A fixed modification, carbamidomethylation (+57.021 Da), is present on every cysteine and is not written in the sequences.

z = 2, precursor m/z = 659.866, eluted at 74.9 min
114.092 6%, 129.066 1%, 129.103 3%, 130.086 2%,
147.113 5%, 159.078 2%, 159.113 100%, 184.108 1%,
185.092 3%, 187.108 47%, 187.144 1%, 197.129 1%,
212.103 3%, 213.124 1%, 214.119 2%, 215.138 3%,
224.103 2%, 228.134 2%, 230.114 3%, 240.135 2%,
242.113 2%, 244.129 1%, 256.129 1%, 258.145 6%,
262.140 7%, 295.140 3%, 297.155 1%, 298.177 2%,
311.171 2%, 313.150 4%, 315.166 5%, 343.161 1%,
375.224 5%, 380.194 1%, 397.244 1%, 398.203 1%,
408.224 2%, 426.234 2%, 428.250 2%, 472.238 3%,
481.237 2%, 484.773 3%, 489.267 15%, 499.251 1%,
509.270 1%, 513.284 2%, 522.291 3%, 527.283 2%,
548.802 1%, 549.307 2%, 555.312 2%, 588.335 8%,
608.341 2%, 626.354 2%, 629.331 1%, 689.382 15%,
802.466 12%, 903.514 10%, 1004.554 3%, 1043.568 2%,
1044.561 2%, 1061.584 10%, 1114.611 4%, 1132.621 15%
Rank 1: SVAGTTLTVNLDK
Certainty: 0.99
Could also be: nothing close
Modifications: none | Matched intensity: 86% | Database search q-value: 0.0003 | Observed mass: 1317.717 Da | Order taken from the database: S1-V2
Matched peaks:
- 159.113: a2
- 187.108: b2
- 689.382: y6
- 1132.621: y11
- 489.267: y4
- 802.466: y7
- 903.514: y8
- 1061.584: y10
- 588.335: y5
- 262.140: y2
- 258.145: b3
- 147.113: y1
- 375.224: y3
- 315.166: b4
- 1114.611: y11-H2O
- 1004.554: y9
- 212.103: internal-AGT-H2O
- 129.103: y1-H2O
- 230.114: internal-AGT
- 215.138: internal-TL
- 472.238: y4-NH3
- 522.291: y10-H2O^2+
- 228.134: internal-NL
- 159.078: internal-GT
- 130.086: y1-NH3
- 214.119: internal-VN
- 240.135: b3-H2O
- 1044.561: y10-NH3
- 1043.568: y10-H2O
- 428.250: internal-LTVN
- 244.129: y2-H2O
- 129.066: internal-AG
- 187.144: internal-TL-CO
- 343.161: internal-NLD
- 197.129: internal-TL-H2O
- 297.155: b4-H2O
- 499.251: b6-H2O
- 398.203: b5-H2O

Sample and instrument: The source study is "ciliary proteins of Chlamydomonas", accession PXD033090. Sample from Chlamydomonas reinhardtii. Sample conditions: strain: 21gr (CC-1690, mt+); genotype: wild type; material: cilia. The digestion used trypsin. Note that the data were acquired on Q Exactive HF with HCD fragmentation.